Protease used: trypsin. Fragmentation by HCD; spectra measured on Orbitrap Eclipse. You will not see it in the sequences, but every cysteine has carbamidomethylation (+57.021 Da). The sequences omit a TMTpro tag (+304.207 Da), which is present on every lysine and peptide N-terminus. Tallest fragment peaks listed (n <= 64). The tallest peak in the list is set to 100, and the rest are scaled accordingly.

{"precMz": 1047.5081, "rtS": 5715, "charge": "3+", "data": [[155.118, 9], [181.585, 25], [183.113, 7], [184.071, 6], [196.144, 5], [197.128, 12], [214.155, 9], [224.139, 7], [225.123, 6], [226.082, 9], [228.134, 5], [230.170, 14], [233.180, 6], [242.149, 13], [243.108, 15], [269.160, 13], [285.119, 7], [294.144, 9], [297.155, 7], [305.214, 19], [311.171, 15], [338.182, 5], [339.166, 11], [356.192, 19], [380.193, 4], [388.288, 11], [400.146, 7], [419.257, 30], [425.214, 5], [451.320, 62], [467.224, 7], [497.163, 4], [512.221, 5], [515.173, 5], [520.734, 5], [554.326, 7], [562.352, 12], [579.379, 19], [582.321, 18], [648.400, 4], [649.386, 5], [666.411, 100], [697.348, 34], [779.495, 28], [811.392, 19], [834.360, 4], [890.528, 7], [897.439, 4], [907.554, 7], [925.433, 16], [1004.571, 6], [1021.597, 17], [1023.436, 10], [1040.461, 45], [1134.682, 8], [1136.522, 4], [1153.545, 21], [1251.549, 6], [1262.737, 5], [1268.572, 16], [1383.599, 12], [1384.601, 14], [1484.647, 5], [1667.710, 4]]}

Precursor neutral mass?
3139.502 Da, where the mass equals 3 times (m/z − 1.00728).

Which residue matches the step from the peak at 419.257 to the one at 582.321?
The gap amounts to 163.064; the matching residue is tyrosine (Y) at residue mass 163.063.

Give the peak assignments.
451.32 [y1 +K] | 579.38 [y2 +Q] | 666.41 [y3 +S] | 779.50 [y4 +I] | 907.55 [y5 +Q] | 1021.60 [y6 +N] | 1134.68 [y7 +L] | 1262.74 [y8 +Q] | 419.26 [b1 +N] | 582.32 [b2 +Y] | 697.35 [b3 +D] | 811.39 [b4 +N] | 925.43 [b5 +N] | 1040.46 [b6 +D] | 1153.55 [b7 +L] | 1268.57 [b8 +D] | 1383.60 [b9 +D] | 1484.65 [b10 +T] | 562.35 [y2-NH3] | 648.40 [y3-H2O] | 649.39 [y3-NH3] | 890.53 [y5-NH3] | 1004.57 [y6-NH3] | 1023.44 [b6-NH3] | 1136.52 [b7-NH3] | 1251.55 [b8-NH3] | 1667.71 [b12-H3PO4] | 554.33 [a2] | 897.44 [a5] | 214.16 [int(IQ-CO)] | 228.13 [int(LN)] | 242.15 [int(IQ)] | 243.11 [int(NQ)] | 356.19 [int(QLN)] | 305.21 [tag ion] | 1384.60 [b9 M+1]

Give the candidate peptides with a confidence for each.
NYDNNDLDDTNS[Phospho]IQLNQISQK
Match confidence: fairly confident

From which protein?
Uncharacterized protein (PF3D7_1036900, A0A143ZYL5), residues 1111 to 1131.

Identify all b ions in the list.
b1, b2, b3, b4, b5, b6, b7, b8, b9 and b10.

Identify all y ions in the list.
y1, y2, y3, y4, y5, y6, y7 and y8.

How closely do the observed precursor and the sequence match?
Compared with the calculated m/z (1047.5058), the error amounts to +2.2 ppm.